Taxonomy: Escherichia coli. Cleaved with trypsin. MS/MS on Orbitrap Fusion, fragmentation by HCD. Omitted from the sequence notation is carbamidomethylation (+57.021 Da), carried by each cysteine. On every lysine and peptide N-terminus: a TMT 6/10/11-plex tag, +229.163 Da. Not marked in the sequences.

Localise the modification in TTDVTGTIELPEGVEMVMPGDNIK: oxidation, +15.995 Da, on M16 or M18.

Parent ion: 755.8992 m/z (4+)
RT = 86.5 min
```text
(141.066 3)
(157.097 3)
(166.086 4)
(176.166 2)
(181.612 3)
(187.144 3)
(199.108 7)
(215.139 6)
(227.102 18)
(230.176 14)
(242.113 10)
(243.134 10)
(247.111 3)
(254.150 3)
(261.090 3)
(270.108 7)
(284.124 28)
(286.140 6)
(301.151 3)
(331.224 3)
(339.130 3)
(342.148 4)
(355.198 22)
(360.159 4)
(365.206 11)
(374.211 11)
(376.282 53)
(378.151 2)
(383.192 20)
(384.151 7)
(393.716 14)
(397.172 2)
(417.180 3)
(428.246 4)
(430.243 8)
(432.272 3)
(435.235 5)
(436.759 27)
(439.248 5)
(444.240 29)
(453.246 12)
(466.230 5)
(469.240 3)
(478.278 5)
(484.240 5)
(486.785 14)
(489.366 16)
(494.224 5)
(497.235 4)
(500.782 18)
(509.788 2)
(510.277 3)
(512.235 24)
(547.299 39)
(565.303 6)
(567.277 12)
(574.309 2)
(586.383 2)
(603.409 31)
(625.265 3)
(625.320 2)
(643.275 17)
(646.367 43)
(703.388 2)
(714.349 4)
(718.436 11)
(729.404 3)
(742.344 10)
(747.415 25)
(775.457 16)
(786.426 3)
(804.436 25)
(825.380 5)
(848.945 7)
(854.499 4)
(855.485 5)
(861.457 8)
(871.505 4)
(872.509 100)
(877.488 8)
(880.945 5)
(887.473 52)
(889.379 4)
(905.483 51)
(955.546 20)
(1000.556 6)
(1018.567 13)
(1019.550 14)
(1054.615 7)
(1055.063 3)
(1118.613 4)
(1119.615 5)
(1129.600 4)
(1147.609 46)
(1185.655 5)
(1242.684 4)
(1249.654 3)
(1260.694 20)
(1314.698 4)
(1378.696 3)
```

The site is M18: TTDVTGTIELPEGVEMVM(ox)PGDNIK. Putting the modification on M18 matches y(7)^2+ at 510.277, y(7) at 1019.550 and y(8) at 1118.613; putting it on M16 does not.

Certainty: 99%
Peak identities: internal GV = 157.097; internal TI-CO = 187.144; internal PE-CO = 199.108; internal TI = 215.139; internal PE = 227.102; internal IE = 243.134; internal VM(ox) = 247.111; internal EM = 261.090; internal PGD = 270.108; internal PEG = 284.124; internal EGV = 286.140; b(1) = 331.224; internal VEM-H2O = 342.148; internal VEM = 360.159; y(1) = 376.282; internal MVM(ox) = 378.151; internal PEGV = 383.192; internal PGDN = 384.151; internal GVEM = 417.180; y(6)-NH3^2+ = 428.246; b(2) = 432.272; y(6)^2+ = 436.759; y(7)-CH4SO^2+ = 478.278; y(2) = 489.366; internal PGDNI = 497.235; y(7)^2+ = 510.277; internal PEGVE = 512.235; b(3) = 547.299; y(3)-NH3 = 586.383; y(3) = 603.409; y(9)^2+ = 625.320; internal PEGVEM = 643.275; b(4) = 646.367; y(4) = 718.436; b(5)-H2O = 729.404; b(5) = 747.415; y(5) = 775.457; b(6)-H2O = 786.426; b(6) = 804.436; y(14)-CH4SO^2+ = 848.945; y(6)-H2O = 854.499; y(6)-NH3 = 855.485; y(6) = 872.509; a(7) = 877.488; y(14)^2+ = 880.945; b(7)-H2O = 887.473; b(7) = 905.483; y(7)-CH4SO = 955.546; b(8)-H2O = 1000.556; b(8) = 1018.567; y(7) = 1019.550; y(8)-CH4SO = 1054.615; y(8) = 1118.613; a(9) = 1119.615; b(9)-H2O = 1129.600; b(9) = 1147.609; y(9)-CH4SO = 1185.655; b(10)-H2O = 1242.684; y(9) = 1249.654; b(10) = 1260.694; y(10)-CH4SO = 1314.698; y(10) = 1378.696